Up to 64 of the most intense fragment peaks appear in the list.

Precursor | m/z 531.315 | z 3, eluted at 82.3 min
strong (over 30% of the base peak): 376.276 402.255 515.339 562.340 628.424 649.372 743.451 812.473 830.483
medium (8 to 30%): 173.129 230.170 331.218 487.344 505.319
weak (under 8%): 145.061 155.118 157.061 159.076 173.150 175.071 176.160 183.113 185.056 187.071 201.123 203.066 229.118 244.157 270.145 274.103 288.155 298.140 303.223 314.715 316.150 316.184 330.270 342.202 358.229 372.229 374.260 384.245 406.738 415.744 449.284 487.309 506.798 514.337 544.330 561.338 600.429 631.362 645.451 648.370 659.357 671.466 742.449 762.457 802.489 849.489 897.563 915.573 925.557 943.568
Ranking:
1. [TMT6plex]-TALLDSLSGEK[TMT6plex] [confident]
Modified residues: a TMT 6/10/11-plex tag on the N-terminus and a TMT 6/10/11-plex tag on K11; Molecular formula: C64[13C]8H124N14[15N]2O23; Calculated monoisotopic mass: 1590.9234 Da; Precursor neutral mass: 1590.923 Da; Order not fixed by the main ion series: none
Fragment ions:
376.276,y1 +K[TMT6plex]
505.319,y2 +E
562.340,y3 +G
649.372,y4 +S
762.457,y5 +L
849.489,y6 +S
631.362,y10 2+
331.218,b1 +[TMT6plex]-T
402.255,b2 +A
515.339,b3 +L
628.424,b4 +L
743.451,b5 +D
830.483,b6 +S
943.568,b7 +L
487.309,y2-H2O
244.157,y2-H2O 2+
544.330,y3-H2O
316.184,y4-H2O 2+
384.245,b2-H2O
812.473,b6-H2O
925.557,b7-H2O
303.223,a1
374.260,a2
487.344,a3
600.429,a4
802.489,a6
915.573,a7
145.061,int. SG
159.076,int. GE-CO
173.129,int. SL-CO
175.071,int. DS-CO
183.113,int. SL-H2O
185.056,int. DS-H2O
187.071,int. GE
201.123,int. SL
203.066,int. DS
229.118,int. LD
270.145,int. SLS-H2O
274.103,int. SGE
288.155,int. SLS
298.140,int. LDS-H2O
316.150,int. LDS
342.202,int. LLD
230.170,cleaved tag

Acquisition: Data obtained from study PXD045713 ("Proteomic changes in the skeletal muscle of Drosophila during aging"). The specimen is from Drosophila melanogaster. The study asks how the skeletal muscle proteome of Drosophila changes with age, as part of work on the ubiquitin-conjugating enzyme UBE2D/eff in proteostasis. Thoraces from young (1-week) and old (8-week) male w1118 flies (5 biological replicates each) were TMT-labelled, pooled and fractionated, so every run holds all samples. Recorded for this sample: run type: fraction series; strain: w1118; material: thorax (skeletal muscle), male; mixed conditions: age 1 week and 8 weeks; fraction: 1. Peptides were produced with trypsin as the protease. Mass spectrometer Orbitrap Fusion, fragmentation HCD.